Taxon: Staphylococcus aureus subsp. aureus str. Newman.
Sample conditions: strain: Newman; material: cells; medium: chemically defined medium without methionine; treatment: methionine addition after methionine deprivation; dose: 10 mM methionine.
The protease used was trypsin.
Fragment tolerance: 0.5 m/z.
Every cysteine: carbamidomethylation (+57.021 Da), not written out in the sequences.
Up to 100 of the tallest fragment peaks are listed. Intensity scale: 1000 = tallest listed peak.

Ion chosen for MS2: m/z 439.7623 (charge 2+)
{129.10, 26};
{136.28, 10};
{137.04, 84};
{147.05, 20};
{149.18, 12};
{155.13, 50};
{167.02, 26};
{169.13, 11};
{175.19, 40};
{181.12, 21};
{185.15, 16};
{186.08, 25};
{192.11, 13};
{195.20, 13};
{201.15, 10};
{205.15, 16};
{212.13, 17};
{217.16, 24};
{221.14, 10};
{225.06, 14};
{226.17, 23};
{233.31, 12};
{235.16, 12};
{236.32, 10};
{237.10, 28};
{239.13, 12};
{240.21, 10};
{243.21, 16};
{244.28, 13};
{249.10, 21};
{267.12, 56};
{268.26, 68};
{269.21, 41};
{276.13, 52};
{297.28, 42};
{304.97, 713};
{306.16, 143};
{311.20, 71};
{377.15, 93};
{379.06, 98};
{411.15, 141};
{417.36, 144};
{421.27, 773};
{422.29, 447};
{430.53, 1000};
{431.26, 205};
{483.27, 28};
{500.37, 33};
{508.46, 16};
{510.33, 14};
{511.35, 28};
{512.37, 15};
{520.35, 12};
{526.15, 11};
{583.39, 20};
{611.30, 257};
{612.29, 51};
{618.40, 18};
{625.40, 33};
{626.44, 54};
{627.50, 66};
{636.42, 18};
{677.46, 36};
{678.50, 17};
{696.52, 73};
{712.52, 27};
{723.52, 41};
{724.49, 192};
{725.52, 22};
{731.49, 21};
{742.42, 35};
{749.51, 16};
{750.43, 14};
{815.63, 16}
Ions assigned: y1 155.13, y7 712.52, b5 483.27, b7 724.49, y1-H2O 137.04, a3 311.20, y6 or b6 611.30, p-H2O^2 430.53, b7 iso1 725.52
Likeliest peptide: R(+10)TASGQLK(+8)
Confidence in the match: 95%
Alternative assignments: none in contention
Molecular formula: C23[13C]12H65N7[15N]6O12
Calculated monoisotopic mass: 877.5100 Da
Mass error: +0.0 ppm
Bond coverage: 3 of 7
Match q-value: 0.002
From protein: Large ribosomal subunit protein bL35 (rpmI, A6QHL3)
Species: Staphylococcus aureus
Order not fixed by the main ion series: T2-G5, Q6-L7